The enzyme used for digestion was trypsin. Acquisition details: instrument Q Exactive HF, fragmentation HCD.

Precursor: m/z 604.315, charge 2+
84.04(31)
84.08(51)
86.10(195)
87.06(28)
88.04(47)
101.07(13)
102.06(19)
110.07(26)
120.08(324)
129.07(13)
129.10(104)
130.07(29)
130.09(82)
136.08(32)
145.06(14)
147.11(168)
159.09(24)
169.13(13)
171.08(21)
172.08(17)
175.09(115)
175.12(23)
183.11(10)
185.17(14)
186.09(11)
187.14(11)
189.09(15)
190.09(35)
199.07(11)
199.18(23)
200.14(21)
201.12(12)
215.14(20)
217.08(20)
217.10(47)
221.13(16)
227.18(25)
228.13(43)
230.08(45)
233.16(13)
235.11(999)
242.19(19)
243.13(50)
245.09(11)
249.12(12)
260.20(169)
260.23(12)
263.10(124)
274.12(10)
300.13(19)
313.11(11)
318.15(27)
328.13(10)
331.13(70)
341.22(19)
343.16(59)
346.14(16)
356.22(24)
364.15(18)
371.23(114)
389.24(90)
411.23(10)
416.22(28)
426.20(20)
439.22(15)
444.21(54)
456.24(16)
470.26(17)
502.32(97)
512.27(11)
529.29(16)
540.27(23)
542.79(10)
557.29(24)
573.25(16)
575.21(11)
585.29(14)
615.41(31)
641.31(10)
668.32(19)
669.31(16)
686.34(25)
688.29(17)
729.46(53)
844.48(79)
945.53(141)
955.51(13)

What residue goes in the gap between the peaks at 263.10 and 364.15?
The interval measures 101.05 and matches threonine (T), residue mass 101.05.

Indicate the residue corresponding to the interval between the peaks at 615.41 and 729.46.
The observed gap, 114.05, agrees with the residue mass of asparagine (N), 114.04.

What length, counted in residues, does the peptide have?
The peptide has 10 residues.

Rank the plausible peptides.
DFTDNLLELK
Probability correct: 0.99

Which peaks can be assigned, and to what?
imm(E-H2O)	84.04
imm(K-NH3)	84.08
imm(L/I)	86.10
imm(N)	87.06
a1	88.04
imm(E)	102.06
imm(F)	120.08
y1-H2O	129.10
y1-NH3	130.09
y1	147.11
int. LL-CO	199.18
int. NL-CO	200.14
int. LE-CO	215.14
int. FT-CO	221.13
int. LL	227.18
int. NL	228.13
int. DN	230.08
a2	235.11
y2-H2O	242.19
int. LE	243.13
b2-H2O	245.09
int. FT	249.12
y2	260.20
b2	263.10
int. TDN-H2O	313.11
int. TDN	331.13
int. NLL	341.22
int. DNL	343.16
b3-H2O	346.14
int. LLE	356.22
b3	364.15
y3-H2O	371.23
y3	389.24
int. TDNL	444.21
int. DNLL	456.24
int. NLLE	470.26
y4	502.32
b5-H2O	575.21
y5	615.41
b6-H2O	688.29
y6	729.46
y7	844.48
y8	945.53